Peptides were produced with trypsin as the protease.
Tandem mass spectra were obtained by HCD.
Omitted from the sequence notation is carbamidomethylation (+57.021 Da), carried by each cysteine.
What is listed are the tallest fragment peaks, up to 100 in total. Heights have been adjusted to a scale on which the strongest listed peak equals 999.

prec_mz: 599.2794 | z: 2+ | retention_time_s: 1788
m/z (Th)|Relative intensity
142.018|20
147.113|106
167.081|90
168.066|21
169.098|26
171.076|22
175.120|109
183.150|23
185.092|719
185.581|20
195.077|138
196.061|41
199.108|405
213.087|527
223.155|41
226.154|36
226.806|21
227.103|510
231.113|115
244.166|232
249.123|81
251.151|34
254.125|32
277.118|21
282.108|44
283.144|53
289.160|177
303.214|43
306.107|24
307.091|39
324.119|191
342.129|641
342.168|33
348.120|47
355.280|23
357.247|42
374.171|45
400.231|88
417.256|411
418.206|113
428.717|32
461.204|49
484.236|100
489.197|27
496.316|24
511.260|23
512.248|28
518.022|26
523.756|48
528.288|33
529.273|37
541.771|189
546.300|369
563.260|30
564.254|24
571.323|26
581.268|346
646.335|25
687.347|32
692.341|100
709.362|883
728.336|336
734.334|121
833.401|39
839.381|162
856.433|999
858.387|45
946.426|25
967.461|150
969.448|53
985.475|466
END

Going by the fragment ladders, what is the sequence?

Precursor m/z = 599.2794, charge = 2+, neutral mass = 1196.544 Da.

y series, read from the C-terminus, beginning at water plus a proton (19.018):
y1 147.113: +128.095 = K
y2 303.214: +156.101 = R
y3 417.256: +114.042 = N
y4 546.300: +129.044 = E
y5 709.362: +163.062 = Y
y6 856.433: +147.071 = F
y7 985.475: +129.042 = E
Difference between MH+ and the last y ion: 212.08 = a gap that fits D + P (order open)

The b series goes from the N-terminus, and its starting value is a proton (1.007):
b2 213.087: +212.080 = a gap that fits D + P (order open)
b3 342.129: +129.042 = E
b4 489.197: +147.068 = F

So far the sequence reads [212.080 Da]EFYENRK, with masses in place of the unread parts.

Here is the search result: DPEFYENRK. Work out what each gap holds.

- DP: calculated 212.080, observed 212.080
Peptide mass: 1196.546 Da (calculated).

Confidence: 99%
Peak annotations: 147.113 y1 | 185.092 a2 | 195.077 b2-H2O | 199.108 int. PE-CO | 213.087 b2 | 227.103 int. PE | 249.123 int. EF-CO | 277.118 int. EF | 303.214 y2 | 324.119 b3-H2O | 342.129 b3 | 374.171 int. PEF | 400.231 y3-NH3 | 417.256 y3 | 428.717 y6 2+ | 461.204 a4 | 484.236 y7-H2O 2+ | 489.197 b4 | 528.288 y4-H2O | 529.273 y4-NH3 | 541.771 y8 2+ | 546.300 y4 | 563.260 int. YENR | 692.341 y5-NH3 | 709.362 y5 | 856.433 y6 | 967.461 y7-H2O | 985.475 y7